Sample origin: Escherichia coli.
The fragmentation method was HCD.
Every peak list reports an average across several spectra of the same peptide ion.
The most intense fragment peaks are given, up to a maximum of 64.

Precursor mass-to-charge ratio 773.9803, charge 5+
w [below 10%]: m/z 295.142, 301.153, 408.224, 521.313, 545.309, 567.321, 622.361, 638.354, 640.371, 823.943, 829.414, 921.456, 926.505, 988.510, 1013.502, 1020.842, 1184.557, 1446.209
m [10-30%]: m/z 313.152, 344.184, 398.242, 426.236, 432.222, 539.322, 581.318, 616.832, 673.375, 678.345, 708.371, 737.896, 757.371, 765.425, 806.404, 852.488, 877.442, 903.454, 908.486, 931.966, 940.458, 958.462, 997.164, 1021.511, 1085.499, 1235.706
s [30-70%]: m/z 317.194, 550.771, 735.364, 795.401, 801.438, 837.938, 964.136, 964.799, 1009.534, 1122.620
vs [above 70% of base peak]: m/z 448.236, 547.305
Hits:
1) ALLNLGHTFGHAIEAEMGYGNWLHGEAVAAGMVMAAR, good, 90%
PTMs: none
Theoretical neutral mass: 3864.8651 Da
Matched intensity: 51%
From protein: 3-dehydroquinate synthase (aroB, P07639)
Location: 241-277
Annotation: 317.194 -> y3+, 398.242 -> internal-LNLG, 448.236 -> y4+, 547.305 -> y5+, 581.318 -> b11++, 616.832 -> b12++, 673.375 -> b13++, 678.345 -> y6+, 735.364 -> y7+, 737.896 -> b14++, 806.404 -> y8+, 837.938 -> b16++, 877.442 -> y9+, 903.454 -> b17++, 931.966 -> b18++, 940.458 -> b26+++, 964.136 -> b27+++, 997.164 -> b28+++, 1013.502 -> b19++, 1020.842 -> b29+++